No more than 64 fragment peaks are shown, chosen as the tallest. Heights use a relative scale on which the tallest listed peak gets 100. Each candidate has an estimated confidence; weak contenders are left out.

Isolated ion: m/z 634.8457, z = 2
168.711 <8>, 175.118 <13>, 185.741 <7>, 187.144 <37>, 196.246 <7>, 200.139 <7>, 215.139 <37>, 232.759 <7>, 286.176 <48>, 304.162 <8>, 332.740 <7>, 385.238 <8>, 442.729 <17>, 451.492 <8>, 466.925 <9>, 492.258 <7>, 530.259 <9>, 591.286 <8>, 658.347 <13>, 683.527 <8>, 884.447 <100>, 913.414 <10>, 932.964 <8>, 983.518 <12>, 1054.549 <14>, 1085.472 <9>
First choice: TLAVPEKPEER
ID confidence: confident, 99%
Could also be: none
Mods: none; Formula: C55H93N15O19; Monoisotopic mass: 1267.6772 Da; Matched intensity: 76%; Bond coverage: 7 of 10; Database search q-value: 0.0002; Protein match: Ribonucleoside-diphosphate reductase subunit alpha (nrdA, O66503); Position in protein: 189-199; Neutral mass: 1267.677 Da; Order not fixed by the main ion series: T1-L2, P5-E6, P8-E9
Identified fragments:
y7 884.447
b3 286.176
a2 187.144
b2 215.139
y7 2+ 442.729
y9 1054.549
y1 175.118
y5 658.347
y8 983.518
y4 530.259
y2 304.162
b4 385.238
y8 2+ 492.258

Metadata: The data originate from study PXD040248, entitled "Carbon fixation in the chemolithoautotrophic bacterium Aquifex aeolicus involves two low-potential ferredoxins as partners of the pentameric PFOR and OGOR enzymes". Species of origin: Aquifex aeolicus. Sample conditions: strain: VF5; material: cells; medium: SME mineral medium with thiosulfate under H2/CO2; time: late exponential phase; extract: total protein extract (5% SDS), S-Trap digestion. Proteolytic enzyme: trypsin. The spectra come from Q Exactive, and fragmentation was by HCD.